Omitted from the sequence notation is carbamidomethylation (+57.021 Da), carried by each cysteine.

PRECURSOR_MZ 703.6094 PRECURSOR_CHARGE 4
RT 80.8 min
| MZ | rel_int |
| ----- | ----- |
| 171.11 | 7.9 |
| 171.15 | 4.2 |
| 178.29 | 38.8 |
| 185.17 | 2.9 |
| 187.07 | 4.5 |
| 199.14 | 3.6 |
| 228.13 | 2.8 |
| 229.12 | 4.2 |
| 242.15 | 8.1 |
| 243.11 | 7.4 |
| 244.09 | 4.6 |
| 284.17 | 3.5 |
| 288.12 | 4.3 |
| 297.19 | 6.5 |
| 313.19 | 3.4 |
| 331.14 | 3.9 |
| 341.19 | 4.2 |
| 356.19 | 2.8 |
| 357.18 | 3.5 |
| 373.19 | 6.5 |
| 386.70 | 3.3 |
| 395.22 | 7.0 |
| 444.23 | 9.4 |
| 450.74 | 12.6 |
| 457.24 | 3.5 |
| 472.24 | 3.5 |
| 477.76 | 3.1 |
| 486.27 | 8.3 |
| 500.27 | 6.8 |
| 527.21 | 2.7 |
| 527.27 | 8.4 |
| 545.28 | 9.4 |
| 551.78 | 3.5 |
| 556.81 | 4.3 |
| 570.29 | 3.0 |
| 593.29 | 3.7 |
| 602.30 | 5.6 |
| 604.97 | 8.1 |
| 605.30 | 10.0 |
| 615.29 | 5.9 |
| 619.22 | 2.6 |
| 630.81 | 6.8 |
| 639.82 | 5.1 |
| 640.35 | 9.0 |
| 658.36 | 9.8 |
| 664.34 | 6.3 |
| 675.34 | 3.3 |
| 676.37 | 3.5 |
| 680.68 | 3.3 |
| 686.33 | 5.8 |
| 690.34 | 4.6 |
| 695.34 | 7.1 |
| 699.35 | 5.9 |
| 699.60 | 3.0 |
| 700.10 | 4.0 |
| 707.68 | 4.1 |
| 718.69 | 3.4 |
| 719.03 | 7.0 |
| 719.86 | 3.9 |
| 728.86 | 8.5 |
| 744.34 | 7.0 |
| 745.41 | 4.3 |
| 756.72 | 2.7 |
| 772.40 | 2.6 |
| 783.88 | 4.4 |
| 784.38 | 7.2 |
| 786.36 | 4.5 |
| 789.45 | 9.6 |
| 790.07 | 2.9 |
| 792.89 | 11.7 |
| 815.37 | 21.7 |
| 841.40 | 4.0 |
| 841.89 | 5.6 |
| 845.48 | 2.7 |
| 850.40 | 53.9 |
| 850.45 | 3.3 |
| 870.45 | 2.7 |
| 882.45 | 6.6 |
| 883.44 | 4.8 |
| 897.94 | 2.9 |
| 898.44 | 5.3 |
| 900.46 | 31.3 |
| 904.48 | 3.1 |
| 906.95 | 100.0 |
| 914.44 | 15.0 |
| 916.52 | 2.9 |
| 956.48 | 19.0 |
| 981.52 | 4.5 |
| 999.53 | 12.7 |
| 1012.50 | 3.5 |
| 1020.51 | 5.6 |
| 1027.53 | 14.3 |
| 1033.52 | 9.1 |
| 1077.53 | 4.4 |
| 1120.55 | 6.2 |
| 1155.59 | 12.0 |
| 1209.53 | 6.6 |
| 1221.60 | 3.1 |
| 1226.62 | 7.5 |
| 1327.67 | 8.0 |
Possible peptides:
1) LGAMATINQVIDQETAQLVAEE(me)MGHK (0.85)
Modified residues: methylation on E22 | Chemical formula: C119H199N33O41S2 | Mass error: +5.1 ppm | Explained intensity: 70% | Cleavages seen: 24 of 25 | Species: Escherichia coli
Matched peaks:
| m/z | ion |
|---|---|
| 171.11 | b2 |
| 228.13 | int. IN |
| 229.12 | int. ID |
| 242.15 | b3 |
| 243.11 | int. NQ |
| 244.09 | int. DQ |
| 284.17 | y2 |
| 313.19 | int. AQL |
| 331.14 | int. GAMA |
| 341.19 | y3 |
| 356.19 | int. INQ |
| 357.18 | int. IDQ |
| 373.19 | b4 |
| 444.23 | b5 |
| 457.24 | int. TINQ |
| 472.24 | y4 |
| 527.27 | b6-H2O |
| 545.28 | b6 |
| 604.97 | y16^3 |
| 605.30 | y11-NH3^2 |
| 615.29 | y5 |
| 640.35 | b7-H2O |
| 658.36 | b7 |
| 664.34 | y12^2 |
| 675.34 | y25^4 |
| 680.68 | y18^3 |
| 699.35 | precursor-NH3^4 |
| 699.60 | precursor-NH3^4 isotope |
| 718.69 | y19^3 |
| 719.03 | y19^3 isotope |
| 719.86 | y13-H2O^2 |
| 728.86 | y13^2 |
| 744.34 | y6 |
| 772.40 | b8 |
| 783.88 | y14-H2O^2 |
| 784.38 | y14-NH3^2 |
| 790.07 | y21^3 |
| 792.89 | y14^2 |
| 815.37 | y7 |
| 841.40 | y15-H2O^2 |
| 841.89 | y15-NH3^2 |
| 850.40 | y15^2 |
| 882.45 | b9-H2O |
| 883.44 | b9-NH3 |
| 897.94 | y16-H2O^2 |
| 898.44 | y16-NH3^2 |
| 900.46 | b9 |
| 906.95 | y16^2 |
| 914.44 | y8 |
| 956.48 | y17^2 |
| 981.52 | b10-H2O |
| 999.53 | b10 |
| 1020.51 | y18^2 |
| 1027.53 | y9 |
| 1077.53 | y19^2 |
| 1155.59 | y10 |
| 1226.62 | y11 |
| 1327.67 | y12 |

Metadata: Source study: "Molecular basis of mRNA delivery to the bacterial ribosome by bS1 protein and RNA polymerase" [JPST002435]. Organism(s): Escherichia coli. Sample details: fraction: peptide SEC fraction 6. Proteins were cut into peptides with trypsin. These are HCD spectra acquired on Orbitrap Fusion Lumos.